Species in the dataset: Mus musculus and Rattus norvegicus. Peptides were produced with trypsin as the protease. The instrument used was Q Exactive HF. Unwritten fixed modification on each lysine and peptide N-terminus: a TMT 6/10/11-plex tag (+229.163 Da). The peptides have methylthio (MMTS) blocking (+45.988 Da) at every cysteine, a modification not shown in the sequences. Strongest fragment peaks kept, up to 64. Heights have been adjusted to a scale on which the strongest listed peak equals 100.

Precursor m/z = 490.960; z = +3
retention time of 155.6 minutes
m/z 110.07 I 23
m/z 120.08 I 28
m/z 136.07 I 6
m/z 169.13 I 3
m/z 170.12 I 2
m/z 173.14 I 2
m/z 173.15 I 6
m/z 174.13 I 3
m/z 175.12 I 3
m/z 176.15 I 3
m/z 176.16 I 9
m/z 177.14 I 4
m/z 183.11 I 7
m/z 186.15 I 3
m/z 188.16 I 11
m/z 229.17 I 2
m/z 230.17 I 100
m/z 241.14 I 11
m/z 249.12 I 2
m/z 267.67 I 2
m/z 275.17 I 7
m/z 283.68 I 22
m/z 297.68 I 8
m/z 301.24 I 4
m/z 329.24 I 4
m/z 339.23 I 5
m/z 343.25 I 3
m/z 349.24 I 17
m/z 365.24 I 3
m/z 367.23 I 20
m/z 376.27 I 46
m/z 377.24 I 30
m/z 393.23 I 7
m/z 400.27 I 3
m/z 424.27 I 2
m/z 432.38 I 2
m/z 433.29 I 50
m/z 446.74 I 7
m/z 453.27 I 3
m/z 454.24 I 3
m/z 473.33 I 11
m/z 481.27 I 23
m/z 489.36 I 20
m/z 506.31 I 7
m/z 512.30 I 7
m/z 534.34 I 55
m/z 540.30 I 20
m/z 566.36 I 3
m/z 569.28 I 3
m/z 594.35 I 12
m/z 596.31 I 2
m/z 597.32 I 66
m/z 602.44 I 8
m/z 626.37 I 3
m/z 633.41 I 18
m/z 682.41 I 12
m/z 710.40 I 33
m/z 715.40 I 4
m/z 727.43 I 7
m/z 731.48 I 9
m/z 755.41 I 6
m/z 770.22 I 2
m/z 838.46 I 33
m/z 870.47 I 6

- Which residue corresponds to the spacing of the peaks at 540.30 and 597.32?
  Taking the difference yields 57.02, in agreement with glycine (G), residue mass 57.02.

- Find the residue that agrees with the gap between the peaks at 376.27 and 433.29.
  The observed gap, 57.02, agrees with the residue mass of glycine (G), 57.02.

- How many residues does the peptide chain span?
  9 residues in total.

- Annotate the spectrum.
  y1 376.27; y2 433.29; y3 534.34; y3²⁺ 267.67; y4 633.41; b1 377.24; b2 540.30; b3 597.32; b4 710.40; b5 838.46; a1 349.24; a2 512.30; a4 682.41; Imm-F 120.08; Imm-Y 136.07; whole tag 230.17

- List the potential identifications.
  FYGLQVTGK (confident, 99%)

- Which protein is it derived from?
  Matrix metalloproteinase-14 (Mmp14, P53690, Mus musculus), residues 71 to 79; it is shared, with other genes numbering 1.